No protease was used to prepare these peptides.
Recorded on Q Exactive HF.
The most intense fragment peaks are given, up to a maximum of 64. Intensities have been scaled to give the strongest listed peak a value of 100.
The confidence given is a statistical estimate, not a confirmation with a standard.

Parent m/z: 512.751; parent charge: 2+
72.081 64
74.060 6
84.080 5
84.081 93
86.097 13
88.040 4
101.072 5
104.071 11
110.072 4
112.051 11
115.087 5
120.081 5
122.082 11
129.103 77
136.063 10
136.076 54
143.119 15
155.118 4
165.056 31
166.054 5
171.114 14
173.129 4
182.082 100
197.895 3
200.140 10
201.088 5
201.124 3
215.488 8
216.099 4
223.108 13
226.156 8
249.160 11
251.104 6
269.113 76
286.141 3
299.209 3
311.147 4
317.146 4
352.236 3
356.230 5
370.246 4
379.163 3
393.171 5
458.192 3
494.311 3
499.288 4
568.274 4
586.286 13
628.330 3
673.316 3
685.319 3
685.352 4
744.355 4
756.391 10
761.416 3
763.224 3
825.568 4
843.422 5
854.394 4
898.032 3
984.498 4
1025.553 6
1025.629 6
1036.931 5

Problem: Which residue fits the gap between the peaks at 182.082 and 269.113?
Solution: A difference of 87.031 is observed; it matches serine (S), residue mass 87.032.

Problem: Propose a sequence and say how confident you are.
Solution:
1. VAKAEEGASY 0.99

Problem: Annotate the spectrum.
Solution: [(72.081, "immonium V"), (84.081, "immonium K-NH3"), (136.076, "immonium Y"), (143.119, "a2+"), (171.114, "b2+"), (182.082, "y1+"), (200.140, "internal AK"), (201.088, "internal AE"), (216.099, "internal GAS"), (251.104, "y2-H2O+"), (269.113, "y2+"), (299.209, "b3+"), (352.236, "b4-H2O+"), (370.246, "b4+"), (379.163, "y4-H2O+"), (499.288, "b5+"), (628.330, "b6+"), (685.352, "b7+"), (756.391, "b8+"), (843.422, "b9+"), (854.394, "y8+")]